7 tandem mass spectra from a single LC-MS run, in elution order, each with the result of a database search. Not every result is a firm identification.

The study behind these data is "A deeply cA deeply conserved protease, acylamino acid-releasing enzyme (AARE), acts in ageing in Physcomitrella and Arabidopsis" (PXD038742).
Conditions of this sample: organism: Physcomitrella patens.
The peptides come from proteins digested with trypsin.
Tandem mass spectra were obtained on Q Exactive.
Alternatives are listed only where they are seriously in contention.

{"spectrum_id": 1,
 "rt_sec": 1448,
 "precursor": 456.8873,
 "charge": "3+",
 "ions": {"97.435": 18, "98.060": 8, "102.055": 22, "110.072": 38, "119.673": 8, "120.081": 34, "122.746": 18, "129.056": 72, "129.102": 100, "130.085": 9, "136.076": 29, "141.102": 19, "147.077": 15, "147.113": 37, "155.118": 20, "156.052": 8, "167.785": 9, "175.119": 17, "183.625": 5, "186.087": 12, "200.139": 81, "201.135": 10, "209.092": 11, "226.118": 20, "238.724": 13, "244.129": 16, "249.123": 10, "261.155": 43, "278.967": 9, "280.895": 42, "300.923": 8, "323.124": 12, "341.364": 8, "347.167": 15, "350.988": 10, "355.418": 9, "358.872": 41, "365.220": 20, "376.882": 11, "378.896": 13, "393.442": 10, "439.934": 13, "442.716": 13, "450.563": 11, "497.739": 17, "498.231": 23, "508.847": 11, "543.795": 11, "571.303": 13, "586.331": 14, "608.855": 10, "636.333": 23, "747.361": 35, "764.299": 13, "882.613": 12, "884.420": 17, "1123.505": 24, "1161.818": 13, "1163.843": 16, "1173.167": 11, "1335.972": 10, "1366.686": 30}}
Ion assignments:
y1 +K: 147.113
y2 +N: 261.155
y7: 747.361
y8 +H: 884.420
y8²⁺: 442.716
b6²⁺: 347.167
y1-H2O: 129.102
y1-NH3: 130.085
y2-NH3: 244.129
y9-H2O²⁺: 497.739
y9-NH3²⁺: 498.231
y10-H2O: 1123.505
a2: 200.139
immonium E: 102.055
immonium H: 110.072
Proposed sequence: NIEQHASDNVNK
Probability: 80%

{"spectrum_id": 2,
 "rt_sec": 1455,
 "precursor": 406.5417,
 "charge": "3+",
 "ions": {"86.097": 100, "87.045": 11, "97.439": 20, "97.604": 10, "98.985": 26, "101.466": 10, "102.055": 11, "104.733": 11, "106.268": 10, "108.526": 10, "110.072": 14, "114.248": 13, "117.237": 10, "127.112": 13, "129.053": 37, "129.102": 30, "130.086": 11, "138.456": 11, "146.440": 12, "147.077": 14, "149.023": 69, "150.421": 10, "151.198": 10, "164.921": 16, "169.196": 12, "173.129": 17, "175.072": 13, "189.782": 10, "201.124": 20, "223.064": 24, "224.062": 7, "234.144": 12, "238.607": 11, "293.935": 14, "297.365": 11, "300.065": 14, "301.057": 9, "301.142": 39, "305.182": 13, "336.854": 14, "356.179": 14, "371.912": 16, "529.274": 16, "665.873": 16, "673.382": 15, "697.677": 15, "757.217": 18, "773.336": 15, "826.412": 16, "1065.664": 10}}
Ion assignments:
y2 +SK: 234.144
y3 +A: 305.182
y5 +SH: 529.274
b2 +LS: 201.124
y1-H2O: 129.102
y1-NH3: 130.086
y8-NH3: 826.412
a2: 173.129
immonium L/I: 86.097
immonium H: 110.072
Proposed sequence: LSSSSNLSHASK
Probability: 65%

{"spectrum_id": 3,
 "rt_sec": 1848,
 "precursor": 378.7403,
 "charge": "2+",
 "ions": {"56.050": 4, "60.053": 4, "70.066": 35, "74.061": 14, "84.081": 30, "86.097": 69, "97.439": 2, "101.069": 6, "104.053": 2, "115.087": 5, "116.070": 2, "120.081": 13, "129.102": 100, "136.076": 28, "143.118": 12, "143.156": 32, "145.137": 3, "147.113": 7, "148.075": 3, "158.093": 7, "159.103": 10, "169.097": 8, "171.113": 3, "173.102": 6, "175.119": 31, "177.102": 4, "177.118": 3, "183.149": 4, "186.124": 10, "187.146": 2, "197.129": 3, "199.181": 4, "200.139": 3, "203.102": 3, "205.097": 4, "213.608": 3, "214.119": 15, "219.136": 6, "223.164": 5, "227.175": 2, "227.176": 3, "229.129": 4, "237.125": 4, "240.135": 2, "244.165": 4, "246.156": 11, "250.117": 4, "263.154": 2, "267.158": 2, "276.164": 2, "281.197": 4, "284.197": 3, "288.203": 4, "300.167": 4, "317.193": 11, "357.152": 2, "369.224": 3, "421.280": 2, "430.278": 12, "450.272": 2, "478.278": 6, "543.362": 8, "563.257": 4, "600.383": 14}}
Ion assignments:
y1 +R: 175.119
y2 +A: 246.156
y3 +A: 317.193
y4 +L: 430.278
y5 +L: 543.362
b2 +VN: 214.119
y1-NH3: 158.093
y2-NH3: 229.129
y3-NH3: 300.167
a2: 186.124
immonium L/I: 86.097
Proposed sequence: VNLLAAR
Probability: 85%
Intensity explained: 29%

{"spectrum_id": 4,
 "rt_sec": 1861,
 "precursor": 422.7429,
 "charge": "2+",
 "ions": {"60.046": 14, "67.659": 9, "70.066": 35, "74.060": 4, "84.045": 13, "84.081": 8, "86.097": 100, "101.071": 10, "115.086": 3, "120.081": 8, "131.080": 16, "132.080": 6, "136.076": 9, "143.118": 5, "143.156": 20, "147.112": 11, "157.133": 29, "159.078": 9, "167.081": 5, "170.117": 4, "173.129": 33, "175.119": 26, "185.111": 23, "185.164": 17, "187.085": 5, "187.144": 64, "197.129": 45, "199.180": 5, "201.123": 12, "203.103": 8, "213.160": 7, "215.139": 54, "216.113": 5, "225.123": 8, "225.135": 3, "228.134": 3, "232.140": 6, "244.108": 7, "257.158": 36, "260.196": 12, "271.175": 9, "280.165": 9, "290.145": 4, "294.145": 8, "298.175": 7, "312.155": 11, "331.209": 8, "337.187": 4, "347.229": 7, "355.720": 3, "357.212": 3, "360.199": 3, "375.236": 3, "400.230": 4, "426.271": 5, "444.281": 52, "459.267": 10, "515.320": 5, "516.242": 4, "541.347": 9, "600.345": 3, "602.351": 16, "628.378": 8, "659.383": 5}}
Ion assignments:
y1 +K: 147.112
y2 +L: 260.196
y3 +S: 347.229
y4 +P: 444.281
y5 +A: 515.320
y6 +S: 602.351
y4-H2O: 426.271
b2-H2O: 225.123
b3-H2O: 312.155
a2: 215.139
internal PSL-H2O: 280.165
internal PSL: 298.175
immonium P: 70.066
immonium E-H2O: 84.045
immonium K-NH3: 84.081
immonium L/I: 86.097
Proposed sequence: EISAPSLK
Probability: 95%
Intensity explained: 39%

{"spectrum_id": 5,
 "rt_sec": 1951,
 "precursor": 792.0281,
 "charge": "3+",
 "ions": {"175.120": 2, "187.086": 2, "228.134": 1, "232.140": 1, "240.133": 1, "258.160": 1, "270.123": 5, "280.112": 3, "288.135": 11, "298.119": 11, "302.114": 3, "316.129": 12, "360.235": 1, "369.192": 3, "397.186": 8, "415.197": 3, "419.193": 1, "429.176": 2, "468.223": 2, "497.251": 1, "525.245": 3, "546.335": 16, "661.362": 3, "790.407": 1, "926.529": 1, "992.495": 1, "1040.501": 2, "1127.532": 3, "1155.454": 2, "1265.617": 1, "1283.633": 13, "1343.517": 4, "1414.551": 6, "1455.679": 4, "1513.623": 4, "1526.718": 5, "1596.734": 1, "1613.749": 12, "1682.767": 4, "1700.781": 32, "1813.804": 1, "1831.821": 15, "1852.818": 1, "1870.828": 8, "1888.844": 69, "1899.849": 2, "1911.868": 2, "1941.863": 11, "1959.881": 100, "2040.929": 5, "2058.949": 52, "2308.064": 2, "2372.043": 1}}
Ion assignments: -
Proposed sequence: none found

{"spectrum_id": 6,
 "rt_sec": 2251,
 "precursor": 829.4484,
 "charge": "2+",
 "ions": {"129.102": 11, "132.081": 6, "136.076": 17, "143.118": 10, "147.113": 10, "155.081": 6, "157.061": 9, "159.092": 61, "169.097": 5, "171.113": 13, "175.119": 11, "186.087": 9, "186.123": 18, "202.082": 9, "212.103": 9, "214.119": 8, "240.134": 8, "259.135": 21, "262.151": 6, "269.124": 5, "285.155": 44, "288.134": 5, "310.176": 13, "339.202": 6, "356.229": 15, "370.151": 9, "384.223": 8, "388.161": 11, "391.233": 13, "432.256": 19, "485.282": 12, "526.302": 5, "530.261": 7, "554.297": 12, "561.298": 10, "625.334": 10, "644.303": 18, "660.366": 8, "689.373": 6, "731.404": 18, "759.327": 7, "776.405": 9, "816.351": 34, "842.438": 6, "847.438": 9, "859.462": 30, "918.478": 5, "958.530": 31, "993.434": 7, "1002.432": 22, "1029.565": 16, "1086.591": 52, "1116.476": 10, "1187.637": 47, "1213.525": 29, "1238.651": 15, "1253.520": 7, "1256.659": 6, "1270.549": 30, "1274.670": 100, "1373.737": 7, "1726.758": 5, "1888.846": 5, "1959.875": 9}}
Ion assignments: -
Proposed sequence: unknown

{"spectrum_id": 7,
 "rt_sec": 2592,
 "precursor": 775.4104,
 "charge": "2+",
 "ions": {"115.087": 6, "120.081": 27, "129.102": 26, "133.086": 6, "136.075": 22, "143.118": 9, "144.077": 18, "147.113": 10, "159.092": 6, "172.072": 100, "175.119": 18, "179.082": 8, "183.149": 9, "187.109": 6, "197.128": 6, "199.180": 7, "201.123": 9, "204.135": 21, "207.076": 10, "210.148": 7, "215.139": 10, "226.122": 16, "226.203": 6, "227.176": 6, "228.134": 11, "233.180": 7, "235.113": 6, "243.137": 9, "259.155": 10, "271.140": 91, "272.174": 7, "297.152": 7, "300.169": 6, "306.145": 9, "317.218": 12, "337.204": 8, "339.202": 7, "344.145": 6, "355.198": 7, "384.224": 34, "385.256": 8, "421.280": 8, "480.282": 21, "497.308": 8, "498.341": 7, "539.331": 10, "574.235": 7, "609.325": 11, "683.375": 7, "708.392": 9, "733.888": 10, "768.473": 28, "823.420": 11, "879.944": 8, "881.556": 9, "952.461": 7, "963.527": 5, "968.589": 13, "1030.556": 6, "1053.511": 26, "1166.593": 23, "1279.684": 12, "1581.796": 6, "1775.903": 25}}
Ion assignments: -
Proposed sequence: unassigned